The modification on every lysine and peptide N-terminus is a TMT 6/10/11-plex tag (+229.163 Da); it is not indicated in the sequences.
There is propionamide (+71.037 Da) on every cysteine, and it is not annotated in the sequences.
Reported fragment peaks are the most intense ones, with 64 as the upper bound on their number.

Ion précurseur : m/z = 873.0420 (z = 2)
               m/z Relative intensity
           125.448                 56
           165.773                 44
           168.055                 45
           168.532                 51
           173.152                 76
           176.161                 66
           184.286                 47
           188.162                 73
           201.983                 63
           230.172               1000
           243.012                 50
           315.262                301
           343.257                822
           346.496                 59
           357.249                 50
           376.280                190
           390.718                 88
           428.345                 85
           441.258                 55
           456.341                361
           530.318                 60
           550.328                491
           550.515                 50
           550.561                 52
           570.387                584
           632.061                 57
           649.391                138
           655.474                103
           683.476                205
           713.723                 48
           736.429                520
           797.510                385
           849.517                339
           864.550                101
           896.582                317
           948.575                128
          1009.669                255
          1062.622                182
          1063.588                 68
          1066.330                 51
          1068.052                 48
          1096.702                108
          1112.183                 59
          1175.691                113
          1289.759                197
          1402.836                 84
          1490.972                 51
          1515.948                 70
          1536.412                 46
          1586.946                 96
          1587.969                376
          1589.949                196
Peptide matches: {"LININVLSVCK": 0.99}
Mods: only the fixed ones
Elemental formula: C73[13C]8H143N17[15N]2O20S
Monoisotopic mass: 1744.0687 Da
Error: +0.5 ppm
Intensity explained: 77%
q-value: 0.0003
Organism: Mus musculus
Precursor neutral mass: 1744.069 Da
Peak annotations: 376.280 y1 | 550.328 y2 | 649.391 y3 | 736.429 y4 | 849.517 y5 | 948.575 y6 | 1062.622 y7 | 1175.691 y8 | 1289.759 y9 | 1402.836 y10 | 343.257 b1 | 456.341 b2 | 570.387 b3 | 683.476 b4 | 797.510 b5 | 896.582 b6 | 1009.669 b7 | 1096.702 b8 | 315.262 a1 | 428.345 a2 | 655.474 a4 | 864.550 p-NH3^2 | 230.172 tag ion

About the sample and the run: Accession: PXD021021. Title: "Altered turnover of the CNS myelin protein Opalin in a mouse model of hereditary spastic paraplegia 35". Sampled organism(s): Mus musculus. Conditions of this sample: material: brain myelin; mixed conditions: wild type and FA2H knockout at 6, 13 and 17 months. Digestion of the proteins employed trypsin. Instrument for these spectra: LTQ Orbitrap Velos. Where isotope peaks gave a fragment's charge, it was converted to its singly charged m/z.